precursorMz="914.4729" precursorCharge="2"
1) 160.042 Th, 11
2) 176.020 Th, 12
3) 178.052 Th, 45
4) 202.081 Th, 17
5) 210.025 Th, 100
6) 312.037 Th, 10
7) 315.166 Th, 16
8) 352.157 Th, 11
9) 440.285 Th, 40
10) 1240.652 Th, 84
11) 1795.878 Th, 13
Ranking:
#1 NSLSSVPSTSNVQSPPVK	0.60
Observed mass: 1826.931 Da
Annotated peaks:
202.081: b2
315.166: b3
440.285: y4
1240.652: y12

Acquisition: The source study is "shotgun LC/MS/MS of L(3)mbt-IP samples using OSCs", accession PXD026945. Material from Drosophila melanogaster was analysed. The sample: strain: ovarian somatic cells (OSC); material: nuclear extract; medium: Shields and Sang M3 insect medium with fly extract and FBS; extract: anti-L(3)mbt immunoprecipitate. Proteins were proteolysed with trypsin. MS2 spectra: HCD, acquired on Q Exactive Plus.